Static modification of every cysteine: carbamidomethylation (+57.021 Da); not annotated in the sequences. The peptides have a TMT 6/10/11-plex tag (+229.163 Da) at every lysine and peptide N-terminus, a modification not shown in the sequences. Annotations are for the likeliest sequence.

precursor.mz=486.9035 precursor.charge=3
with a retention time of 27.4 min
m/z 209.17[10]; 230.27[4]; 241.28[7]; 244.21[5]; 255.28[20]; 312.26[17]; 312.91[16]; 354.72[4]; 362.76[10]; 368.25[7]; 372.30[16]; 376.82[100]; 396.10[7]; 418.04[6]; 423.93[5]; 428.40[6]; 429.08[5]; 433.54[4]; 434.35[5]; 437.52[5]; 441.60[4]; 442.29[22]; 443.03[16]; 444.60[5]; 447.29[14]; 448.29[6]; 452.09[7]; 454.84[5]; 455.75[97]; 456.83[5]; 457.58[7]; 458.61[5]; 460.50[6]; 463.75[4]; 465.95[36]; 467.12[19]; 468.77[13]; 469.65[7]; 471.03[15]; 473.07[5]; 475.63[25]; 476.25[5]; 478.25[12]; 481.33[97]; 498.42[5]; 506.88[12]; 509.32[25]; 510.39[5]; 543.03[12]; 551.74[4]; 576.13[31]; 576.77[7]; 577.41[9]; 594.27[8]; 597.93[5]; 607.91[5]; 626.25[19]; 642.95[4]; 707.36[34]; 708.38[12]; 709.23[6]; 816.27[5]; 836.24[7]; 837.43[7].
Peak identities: {"447.29": "y4", "576.13": "y5 +E", "707.36": "y6 +M", "475.63": "y8 2+ +NE", "372.30": "b2 +AA", "509.32": "b3 +H", "255.28": "b3 2+", "312.26": "b4 2+ +N", "376.82": "b5 2+ +E", "442.29": "b6 2+ +M", "506.88": "b7 2+ +E", "642.95": "b10 2+ +ANS", "244.21": "y2-H2O", "448.29": "y4 isotope", "510.39": "b3 isotope", "708.38": "y6 isotope"}
Interpretation: AAHNEMEANSR
P(correct): 0.99
Other possibilities: nothing close
Mods: only the fixed ones; Calculated mass: 1457.6884 Da; Mass error: +0.2 ppm; Share of listed intensity explained: 38%; Backbone bonds with an ion: 7 of 10; Species: Paratrimastix pyriformis; Residues the ladder does not order: A1-A2, A8-S10

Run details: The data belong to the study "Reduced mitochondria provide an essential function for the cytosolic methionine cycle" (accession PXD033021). Taxonomy: Paratrimastix pyriformis. Protease: trypsin. MS instrument: Orbitrap Fusion | fragmentation: CID. Fragment masses are of low resolution, good to about 0.5 m/z.